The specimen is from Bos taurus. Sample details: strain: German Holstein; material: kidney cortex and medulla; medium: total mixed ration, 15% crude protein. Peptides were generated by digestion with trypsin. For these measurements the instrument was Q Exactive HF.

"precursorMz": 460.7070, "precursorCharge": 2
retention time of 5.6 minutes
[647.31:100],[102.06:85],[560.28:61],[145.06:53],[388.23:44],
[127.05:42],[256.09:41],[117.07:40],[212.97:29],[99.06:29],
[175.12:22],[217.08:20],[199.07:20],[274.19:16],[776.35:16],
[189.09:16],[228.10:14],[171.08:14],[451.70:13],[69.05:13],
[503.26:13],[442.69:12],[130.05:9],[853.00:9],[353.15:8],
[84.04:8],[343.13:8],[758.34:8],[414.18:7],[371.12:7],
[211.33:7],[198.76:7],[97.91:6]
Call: GSESGDNVR, very high
PTMs: none
Molecular formula: C34H57N13O17
Monoisotopic mass: 919.3995 Da
Error: -0.1 ppm
Bonds covered: 7 of 8
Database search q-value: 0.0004
Protein match: ATPase inhibitor, mitochondrial (ATP5IF1, P01096)
Protein positions: 26-34
Precursor neutral mass: 919.399 Da
Order not fixed by the main ion series: G1-S2
Fragment assignments: [(84.04, "E-H2O immonium"), (102.06, "E immonium"), (117.07, "a2"), (127.05, "b2-H2O"), (145.06, "b2"), (175.12, "y1"), (189.09, "internal-SE-CO"), (199.07, "internal-SE-H2O"), (217.08, "internal-SE"), (256.09, "b3-H2O"), (274.19, "y2"), (388.23, "y3"), (451.70, "precursor-H2O^2"), (503.26, "y4"), (560.28, "y5"), (647.31, "y6"), (758.34, "y7-H2O"), (776.35, "y7")]